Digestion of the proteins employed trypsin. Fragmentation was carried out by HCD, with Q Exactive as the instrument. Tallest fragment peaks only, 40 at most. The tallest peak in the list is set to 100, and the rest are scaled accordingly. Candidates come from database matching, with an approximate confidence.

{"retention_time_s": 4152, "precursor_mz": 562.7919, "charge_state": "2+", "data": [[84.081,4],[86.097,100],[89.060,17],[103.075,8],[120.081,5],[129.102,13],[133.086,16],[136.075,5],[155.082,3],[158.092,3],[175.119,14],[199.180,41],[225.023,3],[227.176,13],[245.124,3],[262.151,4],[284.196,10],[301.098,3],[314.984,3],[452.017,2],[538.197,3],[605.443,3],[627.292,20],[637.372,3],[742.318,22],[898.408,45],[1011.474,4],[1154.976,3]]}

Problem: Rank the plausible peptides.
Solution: LLGVDCYVSR
Posterior probability: 0.99

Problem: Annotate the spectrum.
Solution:
86.097	immonium L/I
136.075	immonium Y
158.092	y1-NH3
175.119	y1
199.180	a2
227.176	b2
245.124	y2-NH3
262.151	y2
284.196	b3
627.292	y5
742.318	y6
898.408	y8

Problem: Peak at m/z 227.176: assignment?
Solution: m/z 227.176 is labelled b2, which refers to the first 2 residues (LL), charge 1+.